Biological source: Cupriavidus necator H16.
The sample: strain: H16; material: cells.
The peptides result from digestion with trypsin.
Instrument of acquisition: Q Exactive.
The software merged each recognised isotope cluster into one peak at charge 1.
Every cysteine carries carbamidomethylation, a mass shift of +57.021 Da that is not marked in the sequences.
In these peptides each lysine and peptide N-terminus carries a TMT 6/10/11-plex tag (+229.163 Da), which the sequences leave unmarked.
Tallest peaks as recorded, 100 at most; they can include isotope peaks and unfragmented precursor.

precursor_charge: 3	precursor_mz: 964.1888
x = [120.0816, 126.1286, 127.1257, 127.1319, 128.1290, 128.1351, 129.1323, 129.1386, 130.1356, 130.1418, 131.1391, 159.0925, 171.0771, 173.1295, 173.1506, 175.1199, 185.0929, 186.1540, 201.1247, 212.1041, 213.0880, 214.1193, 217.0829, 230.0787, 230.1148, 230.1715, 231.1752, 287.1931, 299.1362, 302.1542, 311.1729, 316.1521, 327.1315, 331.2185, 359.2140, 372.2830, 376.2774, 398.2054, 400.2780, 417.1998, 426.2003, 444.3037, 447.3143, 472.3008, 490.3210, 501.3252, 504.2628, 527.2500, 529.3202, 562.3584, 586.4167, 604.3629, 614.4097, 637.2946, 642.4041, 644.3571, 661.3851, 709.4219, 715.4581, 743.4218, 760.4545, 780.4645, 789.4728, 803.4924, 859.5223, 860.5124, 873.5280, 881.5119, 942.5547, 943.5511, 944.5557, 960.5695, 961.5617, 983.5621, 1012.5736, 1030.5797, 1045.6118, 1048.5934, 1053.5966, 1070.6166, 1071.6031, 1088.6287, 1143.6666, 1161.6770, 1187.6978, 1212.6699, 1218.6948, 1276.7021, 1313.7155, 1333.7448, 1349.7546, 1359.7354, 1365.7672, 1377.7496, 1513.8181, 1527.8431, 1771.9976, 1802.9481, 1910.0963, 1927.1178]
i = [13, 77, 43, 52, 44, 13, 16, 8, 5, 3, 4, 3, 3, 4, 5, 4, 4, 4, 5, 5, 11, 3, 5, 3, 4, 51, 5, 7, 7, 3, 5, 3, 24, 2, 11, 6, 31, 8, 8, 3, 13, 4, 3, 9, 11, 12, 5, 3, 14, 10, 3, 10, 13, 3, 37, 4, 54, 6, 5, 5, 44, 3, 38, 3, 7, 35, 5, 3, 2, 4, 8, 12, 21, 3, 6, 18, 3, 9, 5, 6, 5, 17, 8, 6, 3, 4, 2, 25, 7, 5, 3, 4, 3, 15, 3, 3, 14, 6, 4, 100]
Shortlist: {"EIGLFATSLDTPDNVQTVVGNNK": 0.99}
PTMs: only the fixed ones
Chemical formula: C121[13C]8H210N30[15N]2O42
Theoretical neutral mass: 2889.5489 Da
Matched intensity: 77%
Bond coverage: 20 of 22
Protein match: Small-conductance mechanosensitive channel (mscS3, Q0K1V1)
Precursor neutral mass: 2889.545 Da
Assigned peaks: 120.0816 [imm(F)]; 126.1286 [reporter]; 127.1257 [reporter]; 127.1319 [reporter]; 128.1290 [reporter]; 128.1351 [reporter]; 129.1323 [reporter]; 129.1386 [reporter]; 130.1356 [reporter]; 130.1418 [reporter]; 131.1391 [reporter]; 173.1295 [int(SL-CO)]; 185.0929 [int(PD-CO)]; 201.1247 [int(SL)]; 212.1041 [int(QT-H2O)]; 213.0880 [int(PD)]; 214.1193 [int(NV)]; 217.0829 [int(DT)]; 230.0787 [int(DN)]; 230.1148 [int(QT)]; 230.1715 [tag ion]; 231.1752 [tag ion iso1]; 316.1521 [int(SLD)]; 327.1315 [int(PDN)]; 331.2185 [a1]; 359.2140 [b1]; 376.2774 [y1]; 417.1998 [int(TSLD)]; 426.2003 [int(PDNV)]; 444.3037 [a2]; 472.3008 [b2]; 490.3210 [y2]; 501.3252 [a3]; 529.3202 [b3]; 604.3629 [y3]; 614.4097 [a4]; 642.4041 [b4]; 644.3571 [y4-NH3]; 661.3851 [y4]; 743.4218 [y5-NH3]; 760.4545 [y5]; 789.4728 [b5]; 859.5223 [y6]; 860.5124 [b6]; 942.5547 [y7-H2O]; 943.5511 [b7-H2O]; 960.5695 [y7]; 961.5617 [b7]; 1030.5797 [b8-H2O]; 1048.5934 [b8]; 1070.6166 [y8-H2O]; 1071.6031 [y8-NH3]; 1088.6287 [y8]; 1143.6666 [b9-H2O]; 1161.6770 [b9]; 1187.6978 [y9]; 1276.7021 [b10]; 1349.7546 [a11]; 1359.7354 [b11-H2O]; 1377.7496 [b11]; 1513.8181 [y12]; 1802.9481 [b15]